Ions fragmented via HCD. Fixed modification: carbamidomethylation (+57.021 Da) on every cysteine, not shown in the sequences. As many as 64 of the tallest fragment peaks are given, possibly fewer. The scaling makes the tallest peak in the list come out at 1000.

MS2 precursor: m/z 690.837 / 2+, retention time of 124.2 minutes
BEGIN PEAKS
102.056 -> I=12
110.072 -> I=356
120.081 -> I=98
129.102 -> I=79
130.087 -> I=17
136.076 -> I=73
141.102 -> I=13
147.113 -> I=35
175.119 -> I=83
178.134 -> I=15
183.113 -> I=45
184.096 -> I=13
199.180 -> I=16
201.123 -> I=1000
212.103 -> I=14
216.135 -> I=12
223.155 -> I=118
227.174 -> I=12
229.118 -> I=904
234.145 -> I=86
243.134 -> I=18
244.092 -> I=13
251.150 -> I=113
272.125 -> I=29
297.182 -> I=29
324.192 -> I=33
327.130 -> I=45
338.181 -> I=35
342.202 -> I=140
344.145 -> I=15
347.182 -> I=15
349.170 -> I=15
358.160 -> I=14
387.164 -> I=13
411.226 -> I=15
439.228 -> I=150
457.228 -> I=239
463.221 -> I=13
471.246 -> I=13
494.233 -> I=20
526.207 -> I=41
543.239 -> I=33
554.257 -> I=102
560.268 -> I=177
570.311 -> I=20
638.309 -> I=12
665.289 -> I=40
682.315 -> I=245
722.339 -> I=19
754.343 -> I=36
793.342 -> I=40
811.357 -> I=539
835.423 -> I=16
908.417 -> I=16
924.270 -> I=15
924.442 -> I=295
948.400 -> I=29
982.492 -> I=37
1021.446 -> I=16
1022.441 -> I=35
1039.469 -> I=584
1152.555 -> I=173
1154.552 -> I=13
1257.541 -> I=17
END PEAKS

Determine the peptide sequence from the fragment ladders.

The precursor sits at m/z 690.837 with charge 2+, so the neutral mass is 1379.659 Da.

Series: y; read from: C-terminus; start: water plus a proton (19.018):
y1 175.119: +156.101 = R
y2 338.181: +163.062 = Y
y3 439.228: +101.047 = T
y4 554.257: +115.029 = D
y5 682.315: +128.058 = Q
y6 811.357: +129.042 = E
y7 924.442: +113.085 = L/I
y8 1039.469: +115.027 = D
y9 1152.555: +113.086 = L/I
What remains between the final y ion and the whole peptide (MH+)? 228.11 = a gap consistent with D + L/I, or E + V, or M + P

b series, N-terminal residue first, counted from a proton (1.007):
b2 229.118: +228.111 = a gap consistent with D + L/I, or E + V, or M + P
b3 342.202: +113.084 = L/I
b4 457.228: +115.026 = D
b5 570.311: +113.083 = L/I

The steps fix <228.111>LDLEQDTYR, where a mass stands for residues that they leave open. L stands for leucine or isoleucine, which have the same mass.

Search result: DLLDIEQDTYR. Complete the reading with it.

DL weighs 228.111, for the gap of 228.111.
The peptide's calculated mass is 1379.657 Da.

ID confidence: very high
Peak labels:
175.12: y1
338.18: y2
439.23: y3
554.26: y4
682.32: y5
811.36: y6
924.44: y7
1039.47: y8
1152.56: y9
229.12: b2
342.20: b3
457.23: b4
570.31: b5
665.29: y5-NH3
793.34: y6-H2O
1022.44: y8-NH3
324.19: b3-H2O
201.12: a2
199.18: int LL-CO
227.17: int LL
243.13: int IE
244.09: int QD
358.16: int DIE
471.25: int LDIE
102.06: Imm-E
136.08: Imm-Y